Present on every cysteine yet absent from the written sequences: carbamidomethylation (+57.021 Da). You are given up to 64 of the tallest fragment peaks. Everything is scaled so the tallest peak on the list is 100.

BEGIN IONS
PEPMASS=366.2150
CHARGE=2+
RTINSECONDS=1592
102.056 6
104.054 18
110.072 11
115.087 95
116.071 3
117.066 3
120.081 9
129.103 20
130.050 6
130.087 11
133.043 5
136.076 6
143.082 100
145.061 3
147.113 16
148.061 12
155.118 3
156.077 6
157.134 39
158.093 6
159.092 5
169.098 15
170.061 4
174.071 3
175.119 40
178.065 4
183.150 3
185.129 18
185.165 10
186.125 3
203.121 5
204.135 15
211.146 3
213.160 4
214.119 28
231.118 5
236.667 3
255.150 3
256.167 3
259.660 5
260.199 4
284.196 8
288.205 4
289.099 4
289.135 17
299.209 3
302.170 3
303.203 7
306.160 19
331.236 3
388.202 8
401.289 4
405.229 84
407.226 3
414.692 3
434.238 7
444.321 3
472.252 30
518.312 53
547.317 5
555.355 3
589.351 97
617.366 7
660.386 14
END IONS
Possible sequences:
#1 AAAIVMR [99%]
PTMs: none | Chemical formula: C31H58N10O8S | Share of listed intensity explained: 71% | Cleavages seen: 6 of 6 | Order taken from the database: none
Assigned peaks:
mz,ion
104.05,imm(M)
115.09,a2+
143.08,b2+
157.13,internal AI-CO
158.09,y1-NH3+
175.12,y1+
185.13,internal AI
185.17,internal IV-CO
186.13,a3+
203.12,internal VM-CO
213.16,internal IV
214.12,b3+
231.12,internal VM
256.17,internal AAI
259.66,y4++
284.20,internal AIV
289.14,y2-NH3+
306.16,y2+
388.20,y3-NH3+
405.23,y3+
518.31,y4+
589.35,y5+
660.39,y6+

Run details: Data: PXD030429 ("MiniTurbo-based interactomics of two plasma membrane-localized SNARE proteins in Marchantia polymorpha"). Derived from Marchantia polymorpha. Streptavidin or Myc-Trap pulldown, on-bead trypsin digestion, stage-tip desalting; nanoLC C18 (EASY-nLC) coupled to Q Exactive (Plus), DDA Top10/Top15 HCD. Enzyme: trypsin. Fragmentation: HCD; instrument: Q Exactive.